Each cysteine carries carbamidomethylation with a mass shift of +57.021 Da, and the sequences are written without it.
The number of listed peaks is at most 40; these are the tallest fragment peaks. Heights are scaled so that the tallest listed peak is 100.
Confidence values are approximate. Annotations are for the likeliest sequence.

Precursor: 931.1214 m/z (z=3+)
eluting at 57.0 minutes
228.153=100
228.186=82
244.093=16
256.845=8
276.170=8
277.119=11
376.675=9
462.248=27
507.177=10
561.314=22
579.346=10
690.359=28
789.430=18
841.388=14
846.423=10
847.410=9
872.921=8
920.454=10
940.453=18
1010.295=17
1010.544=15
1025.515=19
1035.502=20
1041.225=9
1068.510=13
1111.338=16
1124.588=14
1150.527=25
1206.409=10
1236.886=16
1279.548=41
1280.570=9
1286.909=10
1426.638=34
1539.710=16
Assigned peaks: y2 +TR at 276.170 | y3 +W at 462.248 | y4 +V at 561.314 | y5 +E at 690.359 | y6 +V at 789.430 | y7 +M at 920.454 | y8 +D at 1035.502 | y9 +D at 1150.527 | y10 +E at 1279.548 | y11 +F at 1426.638 | y12 +L at 1539.710 | b6 at 579.346 | b10 at 1025.515 | b11 +V at 1124.588 | int FE at 277.119 | int FEDD at 507.177
Interpretation: IAPPTVCQSAVQLFEDDMVEVWTR (confident, 99%)
PTMs: only the fixed ones; Molecular formula: C123H191N31O39S2; Matched intensity: 45%; Bonds covered: 14 of 23; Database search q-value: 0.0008; Neutral mass: 2790.342 Da

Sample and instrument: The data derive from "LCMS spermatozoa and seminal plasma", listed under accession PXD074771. The sample material stems from Equus caballus. Sample conditions: material: seminal plasma. Digested with trypsin. Mass spectrometer: Q Exactive HF. Fragmentation method: HCD.